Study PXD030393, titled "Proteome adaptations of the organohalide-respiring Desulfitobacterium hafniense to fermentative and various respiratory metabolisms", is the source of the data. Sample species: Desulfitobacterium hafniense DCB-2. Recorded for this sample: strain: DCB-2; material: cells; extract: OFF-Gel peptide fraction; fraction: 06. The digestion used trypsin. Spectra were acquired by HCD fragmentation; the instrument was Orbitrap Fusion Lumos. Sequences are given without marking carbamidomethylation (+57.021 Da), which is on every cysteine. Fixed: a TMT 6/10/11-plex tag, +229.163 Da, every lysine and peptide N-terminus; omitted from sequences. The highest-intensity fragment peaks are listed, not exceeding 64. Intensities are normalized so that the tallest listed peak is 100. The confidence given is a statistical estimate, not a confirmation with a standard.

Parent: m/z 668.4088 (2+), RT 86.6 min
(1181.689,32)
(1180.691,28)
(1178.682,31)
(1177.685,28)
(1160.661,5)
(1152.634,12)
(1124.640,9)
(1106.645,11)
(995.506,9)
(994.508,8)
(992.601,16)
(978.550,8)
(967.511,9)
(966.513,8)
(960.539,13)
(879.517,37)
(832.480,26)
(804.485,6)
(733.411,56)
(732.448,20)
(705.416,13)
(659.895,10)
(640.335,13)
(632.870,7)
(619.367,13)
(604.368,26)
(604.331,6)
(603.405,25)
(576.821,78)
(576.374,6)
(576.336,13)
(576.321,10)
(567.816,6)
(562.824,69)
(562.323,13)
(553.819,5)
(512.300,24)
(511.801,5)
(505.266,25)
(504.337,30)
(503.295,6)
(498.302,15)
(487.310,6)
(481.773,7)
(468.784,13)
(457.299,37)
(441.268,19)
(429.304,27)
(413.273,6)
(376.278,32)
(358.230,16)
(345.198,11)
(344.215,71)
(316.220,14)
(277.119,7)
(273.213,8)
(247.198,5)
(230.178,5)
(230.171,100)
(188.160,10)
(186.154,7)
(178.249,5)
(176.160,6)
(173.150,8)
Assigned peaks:
ion	m/z
y1	376.28
y2	504.34
y3	603.41
y4	732.45
y5	879.52
y6	992.60
b1	344.22
b2	457.30
b3	604.37
b4	733.41
b5	832.48
b6	960.54
y2-NH3	487.31
a1	316.22
a2	429.30
a3	576.37
a4	705.42
a5	804.49
parent-NH3++	659.90
whole tag	230.17
Ranked matches:
* NIFEVQK 99%
Mods: only the fixed ones; Error: +5.0 ppm; Share of listed intensity explained: 47%; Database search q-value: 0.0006; Observed mass: 1334.803 Da